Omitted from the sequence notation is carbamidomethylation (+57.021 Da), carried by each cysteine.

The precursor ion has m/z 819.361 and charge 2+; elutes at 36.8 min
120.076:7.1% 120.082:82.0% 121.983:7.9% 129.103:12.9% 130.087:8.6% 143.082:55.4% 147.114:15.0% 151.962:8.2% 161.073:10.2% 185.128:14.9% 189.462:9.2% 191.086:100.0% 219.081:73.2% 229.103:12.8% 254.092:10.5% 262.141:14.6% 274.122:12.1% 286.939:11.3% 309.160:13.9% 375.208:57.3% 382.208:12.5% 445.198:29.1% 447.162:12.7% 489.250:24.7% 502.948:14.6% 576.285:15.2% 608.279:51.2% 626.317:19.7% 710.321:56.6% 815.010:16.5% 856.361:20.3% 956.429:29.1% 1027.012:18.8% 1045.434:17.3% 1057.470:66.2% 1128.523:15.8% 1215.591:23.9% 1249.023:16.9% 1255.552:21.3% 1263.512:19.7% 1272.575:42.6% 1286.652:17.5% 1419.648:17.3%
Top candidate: SMFGSATTDNHNPMK
Match probability: 99%
Modified residues: none
Backbone bonds with an ion: 10 of 14
From protein: mRNA export factor RAE1 (RAE1, P78406)
Precursor neutral mass: 1636.707 Da
Stretches of unproven order: S1-M2, T8-N10, P13-M14
Annotated peaks:
120.076:7.1% [?] 120.082:82.0% [imm. F] 121.983:7.9% [?] 129.103:12.9% [y1-H2O] 130.087:8.6% [y1-NH3] 143.082:55.4% [?] 147.114:15.0% [y1] 151.962:8.2% [?] 161.073:10.2% [?] 185.128:14.9% [?] 189.462:9.2% [?] 191.086:100.0% [a2] 219.081:73.2% [b2] 229.103:12.8% [int. PM] 254.092:10.5% [?] 262.141:14.6% [?] 274.122:12.1% [?] 286.939:11.3% [?] 309.160:13.9% [?] 375.208:57.3% [y3] 382.208:12.5% [?] 445.198:29.1% [?] 447.162:12.7% [?] 489.250:24.7% [y4] 502.948:14.6% [?] 576.285:15.2% [?] 608.279:51.2% [y11++] 626.317:19.7% [y5] 710.321:56.6% [y13++] 815.010:16.5% [?] 856.361:20.3% [?] 956.429:29.1% [y8] 1027.012:18.8% [?] 1045.434:17.3% [?] 1057.470:66.2% [y9] 1128.523:15.8% [y10] 1215.591:23.9% [?] 1249.023:16.9% [?] 1255.552:21.3% [y12-NH3] 1263.512:19.7% [b12] 1272.575:42.6% [y12] 1286.652:17.5% [?] 1419.648:17.3% [y13]

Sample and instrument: The sample material stems from Homo sapiens. Fragmented by HCD.